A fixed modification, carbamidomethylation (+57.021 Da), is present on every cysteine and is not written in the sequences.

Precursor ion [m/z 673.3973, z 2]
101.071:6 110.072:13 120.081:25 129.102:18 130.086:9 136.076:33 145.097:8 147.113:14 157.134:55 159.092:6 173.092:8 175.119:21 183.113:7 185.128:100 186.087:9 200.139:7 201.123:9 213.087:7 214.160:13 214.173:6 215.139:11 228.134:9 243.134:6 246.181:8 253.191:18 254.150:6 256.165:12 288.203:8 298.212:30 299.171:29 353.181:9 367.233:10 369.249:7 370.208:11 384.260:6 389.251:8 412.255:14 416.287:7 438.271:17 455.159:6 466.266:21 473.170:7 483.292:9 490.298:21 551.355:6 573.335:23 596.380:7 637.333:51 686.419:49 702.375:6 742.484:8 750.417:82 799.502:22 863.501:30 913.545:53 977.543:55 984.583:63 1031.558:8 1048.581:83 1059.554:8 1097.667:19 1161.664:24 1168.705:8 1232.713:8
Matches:
* LAIANLIM(ox)TTLR [secure, 99%]
Modifications: oxidation on M8 | Matched intensity: 76% | Backbone bonds with an ion: 11 of 11
Explained peaks: 157.134 [a2], 175.119 [y1], 185.128 [b2], 186.087 [int(AN)], 200.139 [int(NL-CO)], 215.139 [int(TL)], 228.134 [int(NL)], 256.165 [int(AIA)], 288.203 [y2], 298.212 [b3], 299.171 [int(IAN)], 369.249 [b4], 370.208 [int(AIAN)], 389.251 [y3], 412.255 [int(IANL)], 466.266 [b5-NH3], 483.292 [b5], 490.298 [y4], 573.335 [y5-CH4SO], 596.380 [b6], 637.333 [y5], 686.419 [y6-CH4SO], 750.417 [y6], 799.502 [y7-CH4SO], 863.501 [y7], 913.545 [y8-CH4SO], 977.543 [y8], 984.583 [y9-CH4SO], 1031.558 [y9-NH3], 1048.581 [y9], 1097.667 [y10-CH4SO], 1161.664 [y10], 1168.705 [y11-CH4SO], 1232.713 [y11]

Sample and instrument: The sample: organism: microbial mat metagenome (Epsilon- and Gammaproteobacteria); material: filamentous microbial biofilm; setting: shallow-water marine gas vent, about 3 m depth; extract: total protein, Laemmli buffer and urea, in-gel trypsin digest; method: label-free nanoLC-MS/MS, C18, Q Exactive HF, data-dependent acquisition. The digestion used trypsin.